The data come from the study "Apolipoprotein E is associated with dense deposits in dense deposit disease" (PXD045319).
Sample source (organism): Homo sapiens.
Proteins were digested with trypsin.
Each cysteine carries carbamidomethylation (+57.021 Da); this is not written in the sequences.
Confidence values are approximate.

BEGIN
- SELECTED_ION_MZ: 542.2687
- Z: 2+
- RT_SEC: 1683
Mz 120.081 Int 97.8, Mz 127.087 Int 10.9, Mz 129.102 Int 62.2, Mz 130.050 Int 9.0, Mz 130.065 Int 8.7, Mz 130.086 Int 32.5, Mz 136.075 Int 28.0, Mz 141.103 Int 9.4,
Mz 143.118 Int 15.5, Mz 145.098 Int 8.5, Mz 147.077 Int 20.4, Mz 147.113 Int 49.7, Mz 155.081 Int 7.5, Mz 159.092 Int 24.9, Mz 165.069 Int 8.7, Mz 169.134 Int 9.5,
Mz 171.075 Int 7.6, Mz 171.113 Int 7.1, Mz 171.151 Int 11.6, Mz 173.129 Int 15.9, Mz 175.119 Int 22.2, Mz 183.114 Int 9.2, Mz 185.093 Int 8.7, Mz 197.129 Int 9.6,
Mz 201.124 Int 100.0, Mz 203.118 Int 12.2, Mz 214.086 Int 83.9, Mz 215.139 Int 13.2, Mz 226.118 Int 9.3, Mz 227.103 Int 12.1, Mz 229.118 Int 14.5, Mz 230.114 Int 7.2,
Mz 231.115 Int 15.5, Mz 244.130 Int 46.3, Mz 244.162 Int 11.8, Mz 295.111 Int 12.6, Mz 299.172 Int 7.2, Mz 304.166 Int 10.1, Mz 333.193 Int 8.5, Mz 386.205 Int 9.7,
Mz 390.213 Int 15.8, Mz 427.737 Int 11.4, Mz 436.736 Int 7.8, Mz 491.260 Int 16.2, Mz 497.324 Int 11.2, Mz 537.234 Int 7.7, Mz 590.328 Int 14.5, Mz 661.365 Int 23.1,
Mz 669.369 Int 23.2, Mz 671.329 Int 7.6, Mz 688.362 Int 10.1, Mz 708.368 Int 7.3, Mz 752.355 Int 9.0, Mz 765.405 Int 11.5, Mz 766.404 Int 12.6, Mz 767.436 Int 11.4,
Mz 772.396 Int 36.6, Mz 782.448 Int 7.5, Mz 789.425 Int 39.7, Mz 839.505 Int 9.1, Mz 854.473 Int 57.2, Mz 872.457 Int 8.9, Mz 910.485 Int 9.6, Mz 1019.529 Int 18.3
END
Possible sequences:
1. FM(+15.99)QAVTGWK (0.99)
Modifications: oxidation on M2; Formula: C50H74N12O13S; Theoretical neutral mass: 1082.5219 Da; Error: +0.9 ppm; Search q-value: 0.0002; From protein: Angiotensinogen (AGT, P01019); Taxon: Homo sapiens; Observed mass: 1082.523 Da; Stretches of unproven order: F1-M2
What each peak is: 120.081 -> Imm-F, 129.102 -> y1-H2O, 130.086 -> y1-NH3, 147.113 -> y1, 159.092 -> Imm-W, 231.115 -> b2-CH4SO, 295.111 -> b2, 299.172 -> internal-QAV, 333.193 -> y2, 386.205 -> y7-H2O++, 390.213 -> y3, 491.260 -> y4, 590.328 -> y5, 661.365 -> y6, 772.396 -> y7-NH3, 789.425 -> y7, 872.457 -> y8-CH4SO